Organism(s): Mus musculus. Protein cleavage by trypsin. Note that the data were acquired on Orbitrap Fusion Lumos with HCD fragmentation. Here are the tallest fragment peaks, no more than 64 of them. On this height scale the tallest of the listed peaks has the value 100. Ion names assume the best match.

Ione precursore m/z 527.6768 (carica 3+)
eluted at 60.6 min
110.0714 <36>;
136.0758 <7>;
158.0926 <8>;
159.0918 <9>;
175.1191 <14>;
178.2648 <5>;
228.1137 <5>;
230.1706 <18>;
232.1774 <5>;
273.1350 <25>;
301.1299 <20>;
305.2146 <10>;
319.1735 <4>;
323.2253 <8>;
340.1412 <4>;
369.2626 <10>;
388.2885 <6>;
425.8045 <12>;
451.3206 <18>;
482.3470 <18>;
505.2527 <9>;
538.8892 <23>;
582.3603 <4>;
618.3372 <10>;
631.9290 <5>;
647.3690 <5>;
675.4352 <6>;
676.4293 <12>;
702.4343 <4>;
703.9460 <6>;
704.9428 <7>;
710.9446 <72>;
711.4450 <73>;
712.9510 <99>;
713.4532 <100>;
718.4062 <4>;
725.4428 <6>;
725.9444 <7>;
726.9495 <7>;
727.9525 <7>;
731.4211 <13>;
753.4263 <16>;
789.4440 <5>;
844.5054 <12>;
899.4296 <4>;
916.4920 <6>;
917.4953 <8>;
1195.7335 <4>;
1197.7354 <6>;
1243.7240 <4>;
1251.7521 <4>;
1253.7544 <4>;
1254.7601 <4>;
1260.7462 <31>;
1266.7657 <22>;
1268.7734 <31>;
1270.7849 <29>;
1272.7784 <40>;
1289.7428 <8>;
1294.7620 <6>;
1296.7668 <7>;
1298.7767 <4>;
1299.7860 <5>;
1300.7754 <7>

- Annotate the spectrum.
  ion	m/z
y1-NH3	158.0926
W immonium	159.0918
y1	175.1191
cleaved tag	305.2146
y3	319.1735
b1^2	369.2626
b2^2	425.8045
b3^2	482.3470
y4	505.2527
b4^2	538.8892
y5	618.3372
b5^2	631.9290
y6	731.4211
y7	844.5054

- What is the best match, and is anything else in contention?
  [TMTpro]-K[TMTpro]ILLWSGR (0.99)

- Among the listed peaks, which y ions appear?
  y1, y3, y4, y5, y6 and y7.

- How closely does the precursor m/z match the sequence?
  Error in ppm: +1.7 (calculated m/z 527.6759).

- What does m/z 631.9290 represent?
  Peak at m/z 631.9290, assigned b5^2: the first 5 residues (KILLW), charge 2+.